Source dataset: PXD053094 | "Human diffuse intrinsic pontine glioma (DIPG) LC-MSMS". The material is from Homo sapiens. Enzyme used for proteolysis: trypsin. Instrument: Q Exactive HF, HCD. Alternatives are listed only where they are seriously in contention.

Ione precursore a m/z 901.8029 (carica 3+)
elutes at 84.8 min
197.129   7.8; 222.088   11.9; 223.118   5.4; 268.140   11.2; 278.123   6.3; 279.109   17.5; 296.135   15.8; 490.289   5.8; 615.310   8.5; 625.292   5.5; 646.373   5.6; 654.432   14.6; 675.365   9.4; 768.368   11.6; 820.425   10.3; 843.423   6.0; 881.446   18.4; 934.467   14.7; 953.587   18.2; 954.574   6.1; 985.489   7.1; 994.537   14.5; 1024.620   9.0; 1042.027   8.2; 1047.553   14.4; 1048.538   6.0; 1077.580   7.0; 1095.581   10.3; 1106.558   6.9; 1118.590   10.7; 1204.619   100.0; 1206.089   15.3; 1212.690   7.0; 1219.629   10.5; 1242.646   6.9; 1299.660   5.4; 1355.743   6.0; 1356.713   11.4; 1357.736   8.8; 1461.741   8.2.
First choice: NERPDGVLLTFGGQTALNC[Propionamide]GVELTK (0.99)
Mods: propionamide on C19
Elemental formula: C116H191N33O39S
Precursor error: +6.3 ppm
Bonds covered: 14 of 24
Organism: Homo sapiens
Neutral mass: 2702.387 Da
Assigned peaks: y4 at 490.289; y6 at 646.373; b7 at 768.368; y7 at 820.425; b8 at 881.446; y8 at 934.467; b9 at 994.537; y9 at 1047.553; b10-18 at 1077.580; b10 at 1095.581; y10 at 1118.590; y11 at 1219.629; b11 at 1242.646; b12 at 1299.660; b13 at 1356.713; y14 at 1461.741